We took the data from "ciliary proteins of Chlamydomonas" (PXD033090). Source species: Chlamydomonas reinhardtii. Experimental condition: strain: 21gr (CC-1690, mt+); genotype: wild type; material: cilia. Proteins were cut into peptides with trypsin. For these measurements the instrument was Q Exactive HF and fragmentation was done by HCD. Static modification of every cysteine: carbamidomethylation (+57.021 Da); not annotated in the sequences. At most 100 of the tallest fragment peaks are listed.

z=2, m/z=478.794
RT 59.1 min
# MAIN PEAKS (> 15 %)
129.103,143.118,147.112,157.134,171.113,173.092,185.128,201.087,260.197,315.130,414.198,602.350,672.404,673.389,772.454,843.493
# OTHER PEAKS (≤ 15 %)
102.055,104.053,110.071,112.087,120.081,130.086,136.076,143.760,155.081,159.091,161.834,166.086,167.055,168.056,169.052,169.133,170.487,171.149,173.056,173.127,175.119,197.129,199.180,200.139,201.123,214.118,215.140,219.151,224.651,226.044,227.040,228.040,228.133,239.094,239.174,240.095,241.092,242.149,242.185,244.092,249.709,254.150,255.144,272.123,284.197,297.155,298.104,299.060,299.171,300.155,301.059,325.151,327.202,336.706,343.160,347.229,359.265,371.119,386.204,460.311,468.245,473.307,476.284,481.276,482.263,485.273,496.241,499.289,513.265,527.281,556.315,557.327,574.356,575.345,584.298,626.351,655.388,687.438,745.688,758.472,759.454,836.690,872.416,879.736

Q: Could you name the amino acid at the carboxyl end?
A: Lysine, K.

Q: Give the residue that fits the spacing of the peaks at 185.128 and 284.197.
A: The interval measures 99.069 and matches valine (V), residue mass 99.068.

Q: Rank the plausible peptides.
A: {"LAVAENVLK": "very high"}

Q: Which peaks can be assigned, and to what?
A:
mz,ion
102.055,Imm-E
129.103,y1-H2O
130.086,y1-NH3
147.112,y1
157.134,a2
185.128,b2
242.149,int. AVA
242.185,y2-H2O
260.197,y2
284.197,b3
300.155,int. VAE
315.130,int. AEN
325.151,int. ENV-H2O
327.202,int. NVL
343.160,int. ENV
359.265,y3
414.198,int. VAEN
473.307,y4
602.350,y5
673.389,y6
772.454,y7
843.493,y8